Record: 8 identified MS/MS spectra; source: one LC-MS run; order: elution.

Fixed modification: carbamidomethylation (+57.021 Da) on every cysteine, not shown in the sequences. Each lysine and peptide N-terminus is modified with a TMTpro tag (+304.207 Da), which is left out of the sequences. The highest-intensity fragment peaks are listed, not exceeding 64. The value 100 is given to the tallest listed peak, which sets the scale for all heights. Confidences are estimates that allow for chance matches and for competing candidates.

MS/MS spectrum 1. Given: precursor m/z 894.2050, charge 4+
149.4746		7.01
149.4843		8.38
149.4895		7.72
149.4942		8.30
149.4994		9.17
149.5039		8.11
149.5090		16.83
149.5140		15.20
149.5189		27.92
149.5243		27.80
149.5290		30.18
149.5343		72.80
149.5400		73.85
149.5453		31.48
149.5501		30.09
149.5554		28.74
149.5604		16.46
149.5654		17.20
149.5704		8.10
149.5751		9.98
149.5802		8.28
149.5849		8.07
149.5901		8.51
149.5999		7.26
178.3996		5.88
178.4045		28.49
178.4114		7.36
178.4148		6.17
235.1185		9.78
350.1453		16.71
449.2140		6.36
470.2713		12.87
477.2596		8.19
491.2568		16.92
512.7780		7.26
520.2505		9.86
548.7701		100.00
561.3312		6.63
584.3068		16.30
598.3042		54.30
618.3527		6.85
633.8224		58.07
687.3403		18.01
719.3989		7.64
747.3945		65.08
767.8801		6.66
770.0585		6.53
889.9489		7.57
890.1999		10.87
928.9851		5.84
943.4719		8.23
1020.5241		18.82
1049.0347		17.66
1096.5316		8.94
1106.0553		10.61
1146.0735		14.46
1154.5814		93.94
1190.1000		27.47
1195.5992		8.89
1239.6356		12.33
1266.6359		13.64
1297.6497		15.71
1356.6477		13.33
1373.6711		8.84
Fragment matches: 235.12 = int PH; 350.15 = int PHD; 449.21 = int PHDV; 470.27 = y4; 491.26 = b7^2+; 520.25 = int PHDVA; 548.77 = b8^2+; 561.33 = b3; 598.30 = b9^2+; 618.35 = b4; 633.82 = b10^2+; 687.34 = y13^2+; 719.40 = a5; 747.39 = b5; 767.88 = b13^2+; 770.06 = y24^3+; 889.95 = p-NH3^4+; 890.20 = p-NH3^4+ 13C; 1020.52 = y21^2+; 1049.03 = y22^2+; 1096.53 = b8; 1106.06 = y23^2+; 1146.07 = y24-NH3^2+; 1154.58 = y24^2+; 1190.10 = y25^2+; 1195.60 = b9; 1239.64 = y26^2+; 1266.64 = b10; 1356.65 = y13-NH3; 1373.67 = y13
Matches:
1. GAQGEPHDVAPNGPSAGGLAIPQSSSSSSRPPTR 90%
Chemical formula: C143[13C]7H242N46[15N]2O53
Organism: Homo sapiens
Measured neutral mass: 3572.791 Da

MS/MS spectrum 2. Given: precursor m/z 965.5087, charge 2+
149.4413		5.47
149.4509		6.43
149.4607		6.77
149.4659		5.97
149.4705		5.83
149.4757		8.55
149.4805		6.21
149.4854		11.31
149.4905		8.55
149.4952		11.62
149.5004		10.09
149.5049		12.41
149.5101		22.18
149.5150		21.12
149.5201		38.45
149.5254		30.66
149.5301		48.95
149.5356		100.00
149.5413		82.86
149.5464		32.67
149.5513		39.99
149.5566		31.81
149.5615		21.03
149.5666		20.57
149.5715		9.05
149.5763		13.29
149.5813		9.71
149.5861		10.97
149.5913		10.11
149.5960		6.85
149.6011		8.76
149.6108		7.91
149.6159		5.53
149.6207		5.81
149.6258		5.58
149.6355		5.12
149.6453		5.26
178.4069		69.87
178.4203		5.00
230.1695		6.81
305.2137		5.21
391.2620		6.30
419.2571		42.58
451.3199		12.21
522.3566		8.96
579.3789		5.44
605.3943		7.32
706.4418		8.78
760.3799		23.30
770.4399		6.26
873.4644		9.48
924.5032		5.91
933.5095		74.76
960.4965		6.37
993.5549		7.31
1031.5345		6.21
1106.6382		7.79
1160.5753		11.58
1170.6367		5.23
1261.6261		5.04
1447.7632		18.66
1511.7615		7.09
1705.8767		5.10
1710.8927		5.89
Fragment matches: 305.21 = cleaved tag; 391.26 = a1; 419.26 = b1; 451.32 = y1; 522.36 = y2; 605.39 = y3-CH4SO; 706.44 = y4-CH4SO; 760.38 = b4; 770.44 = y4; 873.46 = b5; 933.51 = p-CH4SO^2+; 960.50 = b6; 993.55 = y7-CH4SO; 1031.53 = b7; 1106.64 = y8-CH4SO; 1160.58 = b8; 1170.64 = y8; 1261.63 = b9; 1447.76 = y11-CH4SO; 1511.76 = y11
Matches:
1. NPEDLSAETM(+15.99)AK 90%
Chemical formula: C69[13C]14H138N16[15N]4O29S
Organism: Homo sapiens
Measured neutral mass: 1929.003 Da

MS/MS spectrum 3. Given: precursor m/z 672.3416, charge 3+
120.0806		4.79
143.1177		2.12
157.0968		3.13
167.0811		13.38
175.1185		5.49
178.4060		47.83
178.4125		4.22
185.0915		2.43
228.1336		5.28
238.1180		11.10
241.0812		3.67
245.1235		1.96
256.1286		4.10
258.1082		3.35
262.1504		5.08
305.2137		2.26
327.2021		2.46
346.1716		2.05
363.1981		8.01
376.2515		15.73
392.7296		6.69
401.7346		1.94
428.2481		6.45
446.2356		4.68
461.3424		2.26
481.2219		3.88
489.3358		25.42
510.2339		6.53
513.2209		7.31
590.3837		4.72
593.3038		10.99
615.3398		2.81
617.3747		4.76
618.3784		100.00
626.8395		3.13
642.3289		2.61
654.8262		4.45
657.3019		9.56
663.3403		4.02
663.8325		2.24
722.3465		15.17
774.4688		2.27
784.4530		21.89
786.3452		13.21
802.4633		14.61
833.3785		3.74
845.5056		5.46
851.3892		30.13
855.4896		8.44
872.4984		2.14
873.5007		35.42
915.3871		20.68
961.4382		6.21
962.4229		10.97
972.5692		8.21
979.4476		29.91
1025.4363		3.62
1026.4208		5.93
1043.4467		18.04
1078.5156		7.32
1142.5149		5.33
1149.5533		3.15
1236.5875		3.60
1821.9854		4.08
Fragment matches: 120.08 = Imm-F; 157.10 = int PS-CO; 167.08 = int PS-H2O; 175.12 = y1; 185.09 = int PS; 228.13 = int VQ; 238.12 = int PSA-H2O; 245.12 = y2-NH3; 256.13 = int PSA; 258.11 = int QE; 262.15 = y2; 305.21 = cleaved tag; 346.17 = y3-NH3; 363.20 = y3; 376.25 = b1; 446.24 = y4-CH4SO; 461.34 = a2; 489.34 = b2; 510.23 = y4; 513.22 = y8-H2O^2+; 590.38 = a3; 593.30 = y5-CH4SO; 618.38 = b3; 657.30 = y5; 722.35 = y6-CH4SO; 774.47 = a5; 784.45 = b5-H2O; 786.35 = y6; 802.46 = b5; 845.51 = a6; 851.39 = y7-CH4SO; 855.49 = b6-H2O; 873.50 = b6; 915.39 = y7; 972.57 = b7; 979.45 = y8-CH4SO; 1025.44 = y8-H2O; 1026.42 = y8-NH3; 1043.45 = y8; 1078.52 = y9-CH4SO; 1142.51 = y9; 1149.55 = y10-CH4SO; 1236.59 = y11-CH4SO
Matches:
1. ALEPSAVQEEFM(+15.99)TSR 99%
Chemical formula: C80[13C]7H140N20[15N]2O30S
Organism: Homo sapiens
Measured neutral mass: 2014.003 Da

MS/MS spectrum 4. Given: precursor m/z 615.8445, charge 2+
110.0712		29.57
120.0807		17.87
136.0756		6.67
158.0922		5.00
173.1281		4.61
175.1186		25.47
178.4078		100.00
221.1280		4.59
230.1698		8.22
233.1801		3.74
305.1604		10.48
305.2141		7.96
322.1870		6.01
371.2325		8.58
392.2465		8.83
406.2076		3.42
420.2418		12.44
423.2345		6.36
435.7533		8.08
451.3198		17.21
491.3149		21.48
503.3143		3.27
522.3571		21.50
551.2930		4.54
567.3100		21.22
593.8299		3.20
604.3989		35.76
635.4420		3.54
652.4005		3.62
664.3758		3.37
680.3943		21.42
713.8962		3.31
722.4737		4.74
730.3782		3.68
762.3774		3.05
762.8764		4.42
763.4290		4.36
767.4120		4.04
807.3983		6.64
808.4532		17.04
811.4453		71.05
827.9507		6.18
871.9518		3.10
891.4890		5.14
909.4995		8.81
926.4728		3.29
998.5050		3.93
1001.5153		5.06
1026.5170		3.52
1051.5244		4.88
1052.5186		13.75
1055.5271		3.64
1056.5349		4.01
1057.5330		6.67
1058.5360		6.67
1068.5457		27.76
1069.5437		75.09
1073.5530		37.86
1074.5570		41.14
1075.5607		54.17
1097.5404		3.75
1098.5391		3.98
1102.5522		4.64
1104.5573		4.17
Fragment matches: 120.08 = Imm-F; 158.09 = y1-NH3; 175.12 = y1; 305.16 = y2-NH3; 305.21 = cleaved tag; 322.19 = y2; 392.25 = a1; 406.21 = y3-NH3; 420.24 = b1; 423.23 = y3; 551.29 = y4; 567.31 = b2; 652.40 = a3; 664.38 = y5; 680.39 = b3; 808.45 = b4; 811.45 = y6; 891.49 = b5-H2O; 909.50 = b5
Matches:
1. DFLQTFR 99%
Chemical formula: C51[13C]7H88N12[15N]2O15
Organism: Homo sapiens
Measured neutral mass: 1229.674 Da

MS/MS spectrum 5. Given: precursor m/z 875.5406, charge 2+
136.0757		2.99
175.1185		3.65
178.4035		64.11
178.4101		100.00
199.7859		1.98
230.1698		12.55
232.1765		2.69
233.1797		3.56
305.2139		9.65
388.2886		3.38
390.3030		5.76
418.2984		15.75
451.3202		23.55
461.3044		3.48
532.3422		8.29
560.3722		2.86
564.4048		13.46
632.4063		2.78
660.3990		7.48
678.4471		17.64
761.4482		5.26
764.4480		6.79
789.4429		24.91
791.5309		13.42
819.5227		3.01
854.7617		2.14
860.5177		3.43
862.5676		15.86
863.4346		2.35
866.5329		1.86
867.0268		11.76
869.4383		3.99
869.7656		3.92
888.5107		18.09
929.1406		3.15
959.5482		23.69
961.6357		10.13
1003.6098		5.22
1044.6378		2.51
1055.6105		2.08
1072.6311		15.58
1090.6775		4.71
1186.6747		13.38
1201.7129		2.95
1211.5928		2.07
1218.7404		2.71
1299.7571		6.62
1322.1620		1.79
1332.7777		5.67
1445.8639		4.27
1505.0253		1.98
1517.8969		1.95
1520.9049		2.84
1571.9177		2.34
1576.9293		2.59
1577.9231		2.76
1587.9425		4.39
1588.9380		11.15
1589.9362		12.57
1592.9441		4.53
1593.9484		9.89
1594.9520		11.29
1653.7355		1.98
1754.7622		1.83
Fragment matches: 305.21 = cleaved tag; 390.30 = a1; 418.30 = b1; 451.32 = y1; 532.34 = b2; 564.40 = y2; 632.41 = a3; 660.40 = b3; 678.45 = y3; 761.45 = a4; 789.44 = b4; 791.53 = y4; 860.52 = a5; 862.57 = y5; 866.53 = p-H2O^2+; 867.03 = p-NH3^2+; 888.51 = b5; 959.55 = b6; 961.64 = y6; 1044.64 = a7; 1055.61 = b7-NH3; 1072.63 = b7; 1090.68 = y7; 1186.67 = b8; 1201.71 = y8-NH3; 1218.74 = y8; 1299.76 = b9; 1332.78 = y9
Matches:
1. LNQEVALNLK 99%
Chemical formula: C66[13C]14H138N16[15N]4O22
Organism: Homo sapiens
Measured neutral mass: 1749.067 Da

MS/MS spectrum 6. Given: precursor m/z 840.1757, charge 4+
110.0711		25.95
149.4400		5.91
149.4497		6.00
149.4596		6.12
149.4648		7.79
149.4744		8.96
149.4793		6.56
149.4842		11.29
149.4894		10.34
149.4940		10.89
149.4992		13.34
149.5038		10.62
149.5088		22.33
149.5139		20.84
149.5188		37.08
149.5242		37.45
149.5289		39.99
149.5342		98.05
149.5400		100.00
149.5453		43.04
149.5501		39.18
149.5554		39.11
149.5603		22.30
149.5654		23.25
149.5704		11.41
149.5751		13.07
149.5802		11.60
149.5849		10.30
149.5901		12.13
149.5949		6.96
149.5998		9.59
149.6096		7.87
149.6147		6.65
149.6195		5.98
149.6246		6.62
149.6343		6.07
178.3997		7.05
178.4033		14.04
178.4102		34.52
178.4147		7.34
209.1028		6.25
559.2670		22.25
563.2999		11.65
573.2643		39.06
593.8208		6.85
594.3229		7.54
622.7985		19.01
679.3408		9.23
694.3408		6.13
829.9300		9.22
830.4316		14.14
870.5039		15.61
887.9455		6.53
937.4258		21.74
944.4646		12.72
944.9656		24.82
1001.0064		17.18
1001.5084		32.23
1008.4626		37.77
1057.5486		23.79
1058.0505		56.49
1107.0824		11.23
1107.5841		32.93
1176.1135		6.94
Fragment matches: 110.07 = Imm-H; 563.30 = b2; 573.26 = b7^2+; 593.82 = y10^2+; 594.32 = y10^2+ 13C; 622.80 = b8^2+; 679.34 = b9^2+; 694.34 = b3; 829.93 = y14^2+; 830.43 = y14^2+ 13C; 870.50 = y8; 937.43 = b5; 944.46 = y16^2+; 944.97 = y16^2+ 13C; 1001.01 = y17^2+; 1001.51 = y17^2+ 13C; 1008.46 = b6; 1057.55 = y18^2+; 1058.05 = y18^2+ 13C; 1107.08 = y19^2+
Matches:
1. EEMQDAHVILNDITEECRPPSSLITR 90%
Chemical formula: C135[13C]7H234N38[15N]2O49S2
Organism: Homo sapiens
Measured neutral mass: 3356.674 Da

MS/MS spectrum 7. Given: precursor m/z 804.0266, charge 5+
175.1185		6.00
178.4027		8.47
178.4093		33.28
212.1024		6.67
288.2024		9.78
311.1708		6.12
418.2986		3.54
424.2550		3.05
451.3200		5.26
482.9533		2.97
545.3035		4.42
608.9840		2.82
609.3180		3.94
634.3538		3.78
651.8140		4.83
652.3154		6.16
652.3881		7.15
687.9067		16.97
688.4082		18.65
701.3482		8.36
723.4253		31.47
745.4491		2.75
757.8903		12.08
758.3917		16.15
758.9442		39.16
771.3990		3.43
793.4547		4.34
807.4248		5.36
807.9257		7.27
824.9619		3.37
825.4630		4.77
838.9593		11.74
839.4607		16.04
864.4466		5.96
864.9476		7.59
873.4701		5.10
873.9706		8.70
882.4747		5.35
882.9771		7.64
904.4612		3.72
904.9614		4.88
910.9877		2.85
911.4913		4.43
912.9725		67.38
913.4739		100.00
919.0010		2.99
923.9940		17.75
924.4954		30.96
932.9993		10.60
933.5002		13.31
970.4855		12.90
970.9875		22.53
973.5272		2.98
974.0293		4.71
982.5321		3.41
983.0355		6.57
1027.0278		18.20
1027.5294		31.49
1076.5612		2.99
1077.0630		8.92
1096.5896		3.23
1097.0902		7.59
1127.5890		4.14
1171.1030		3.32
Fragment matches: 175.12 = y1; 212.10 = int PN; 288.20 = y2; 311.17 = int PNV; 418.30 = b1; 424.26 = int PNVL; 545.30 = y4; 608.98 = y15^3+; 609.32 = y15^3+ 13C; 651.81 = y10^2+; 652.32 = y10^2+ 13C; 652.39 = b8^2+; 687.91 = b9^2+; 688.41 = b9^2+ 13C; 701.35 = y11^2+; 723.43 = b10^2+; 757.89 = y12^2+; 758.39 = y12^2+ 13C; 758.94 = b11^2+; 771.40 = y6; 807.42 = y13^2+; 807.93 = y13^2+ 13C; 838.96 = b12^2+; 839.46 = b12^2+ 13C; 864.45 = y14^2+; 864.95 = y14^2+ 13C; 873.47 = b13-H2O^2+; 873.97 = b13-H2O^2+ 13C; 882.47 = b13^2+; 882.98 = b13^2+ 13C; 904.46 = y15-NH3^2+; 904.96 = y15-NH3^2+ 13C; 912.97 = y15^2+; 913.47 = y15^2+ 13C; 923.99 = b14-H2O^2+; 924.50 = b14-H2O^2+ 13C; 933.00 = b14^2+; 933.50 = b14^2+ 13C; 970.49 = y16^2+; 970.99 = y16^2+ 13C; 973.53 = b15-H2O^2+; 974.03 = b15-H2O^2+ 13C; 982.53 = b15^2+; 983.04 = b15^2+ 13C; 1027.03 = y17^2+; 1027.53 = y17^2+ 13C; 1076.56 = y18^2+; 1096.59 = b17^2+; 1097.09 = b17^2+ 13C
Matches:
1. LYLVRPEQAAACSTVLDPNVLVTCNRPEQEIR 99%
Chemical formula: C167[13C]7H288N48[15N]2O54S2
Organism: Homo sapiens
Measured neutral mass: 4015.097 Da

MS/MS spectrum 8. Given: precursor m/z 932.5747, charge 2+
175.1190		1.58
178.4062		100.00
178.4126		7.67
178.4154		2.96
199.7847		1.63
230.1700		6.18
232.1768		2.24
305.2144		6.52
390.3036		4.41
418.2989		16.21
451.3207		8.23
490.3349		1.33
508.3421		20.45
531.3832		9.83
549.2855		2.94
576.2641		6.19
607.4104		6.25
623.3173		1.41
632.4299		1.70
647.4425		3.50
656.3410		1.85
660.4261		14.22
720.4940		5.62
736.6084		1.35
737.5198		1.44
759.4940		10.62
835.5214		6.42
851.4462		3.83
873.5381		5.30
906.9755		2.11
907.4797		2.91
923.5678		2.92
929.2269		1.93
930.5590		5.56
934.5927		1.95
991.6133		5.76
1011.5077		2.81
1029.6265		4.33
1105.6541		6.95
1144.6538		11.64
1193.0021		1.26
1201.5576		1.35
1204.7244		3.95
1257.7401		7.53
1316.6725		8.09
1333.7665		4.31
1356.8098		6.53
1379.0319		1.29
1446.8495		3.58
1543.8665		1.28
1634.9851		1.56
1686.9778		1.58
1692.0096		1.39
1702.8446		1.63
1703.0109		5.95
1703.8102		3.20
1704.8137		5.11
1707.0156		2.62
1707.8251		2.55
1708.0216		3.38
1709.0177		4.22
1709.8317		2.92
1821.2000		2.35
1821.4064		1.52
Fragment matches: 305.21 = cleaved tag; 390.30 = a1; 418.30 = b1; 451.32 = y1; 490.33 = y2-H2O; 508.34 = y2; 531.38 = b2; 607.41 = y3; 632.43 = a3; 660.43 = b3; 720.49 = y4; 759.49 = b4; 835.52 = y5; 873.54 = b5; 923.57 = p-H2O^2+; 930.56 = b6; 934.59 = y6; 991.61 = y7; 1029.63 = b7; 1105.65 = y8; 1144.65 = b8; 1204.72 = y9; 1257.74 = b9; 1333.77 = y10; 1356.81 = b10; 1446.85 = y11
Matches:
1. LIEVNGVDLVGK 99%
Chemical formula: C72[13C]14H148N16[15N]4O24
Organism: Homo sapiens
Measured neutral mass: 1863.135 Da

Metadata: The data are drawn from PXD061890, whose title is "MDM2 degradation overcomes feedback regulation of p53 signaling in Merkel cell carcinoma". The sample material stems from Homo sapiens. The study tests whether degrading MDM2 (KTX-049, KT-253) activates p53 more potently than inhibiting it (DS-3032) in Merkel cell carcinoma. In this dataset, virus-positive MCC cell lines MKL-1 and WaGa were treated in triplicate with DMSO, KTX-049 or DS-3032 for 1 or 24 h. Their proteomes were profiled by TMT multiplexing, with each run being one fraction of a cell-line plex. Cells lysed in 8 M urea/EPPS, reduced (TCEP), alkylated (iodoacetamide), methanol-chloroform precipitated, trypsin digested, TMT labelled and fractionated; analysed on Orbitrap Fusion Lumos. Digestion of the proteins employed trypsin. Instrument = Orbitrap Fusion Lumos; fragmentation = HCD.